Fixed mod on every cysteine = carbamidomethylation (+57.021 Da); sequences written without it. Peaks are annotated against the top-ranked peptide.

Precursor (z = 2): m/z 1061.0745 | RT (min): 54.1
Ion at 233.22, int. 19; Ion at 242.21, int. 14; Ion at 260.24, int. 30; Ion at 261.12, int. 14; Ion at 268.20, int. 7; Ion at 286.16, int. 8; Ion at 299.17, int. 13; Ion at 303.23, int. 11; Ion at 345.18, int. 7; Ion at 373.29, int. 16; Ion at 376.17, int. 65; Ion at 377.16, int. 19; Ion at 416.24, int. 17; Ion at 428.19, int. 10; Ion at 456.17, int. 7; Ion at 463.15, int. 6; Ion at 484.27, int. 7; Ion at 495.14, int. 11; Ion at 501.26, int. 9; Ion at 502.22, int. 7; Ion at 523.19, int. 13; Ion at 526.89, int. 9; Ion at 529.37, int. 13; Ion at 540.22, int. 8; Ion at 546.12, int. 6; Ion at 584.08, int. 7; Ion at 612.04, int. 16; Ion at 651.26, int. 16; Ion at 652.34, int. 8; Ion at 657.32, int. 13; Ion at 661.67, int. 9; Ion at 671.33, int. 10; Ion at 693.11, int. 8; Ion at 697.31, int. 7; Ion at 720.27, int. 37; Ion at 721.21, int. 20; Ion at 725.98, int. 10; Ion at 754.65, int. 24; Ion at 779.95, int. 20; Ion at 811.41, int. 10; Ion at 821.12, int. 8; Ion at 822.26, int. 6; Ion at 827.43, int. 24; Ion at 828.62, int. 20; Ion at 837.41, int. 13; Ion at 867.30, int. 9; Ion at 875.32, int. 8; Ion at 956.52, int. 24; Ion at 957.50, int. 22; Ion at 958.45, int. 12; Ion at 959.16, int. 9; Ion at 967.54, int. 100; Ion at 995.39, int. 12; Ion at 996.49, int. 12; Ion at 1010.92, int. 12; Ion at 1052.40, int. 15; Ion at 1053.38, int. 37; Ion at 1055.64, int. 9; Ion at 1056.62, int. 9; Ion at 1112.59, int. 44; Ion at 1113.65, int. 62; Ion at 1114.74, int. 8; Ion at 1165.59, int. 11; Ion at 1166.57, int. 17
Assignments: 303.23 [y2], 416.24 [y3], 529.37 [y4], 657.32 [y5], 827.43 [y7], 956.52 [y8], 1055.64 [y9], 1112.59 [y10], 1165.59 [b11], 268.20 [b3-H2O], 546.12 [b5-H2O], 693.11 [b6-H2O], 821.12 [b7-H2O], 811.41 [a7]
Interpretation: TSPYDFQGLGVEGLQILKR (secure)
Precursor error: +3.7 ppm
Explained intensity: 19%
Backbone bonds with an ion: 8 of 18
Species: Bacillus subtilis
Measured neutral mass: 2120.134 Da
Residues whose order the peaks leave open: T1-L9, G13-L14, K18-R19

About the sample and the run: The biological material was derived from Bacillus subtilis subsp. subtilis NCIB 3610 = ATCC 6051 = DSM 10. Sample conditions: strain: NCIB 3610; material: pellicle biofilm cells; time: 32 h. Digest: trypsin. These are HCD spectra. Fragment m/z values are accurate only to about 0.5.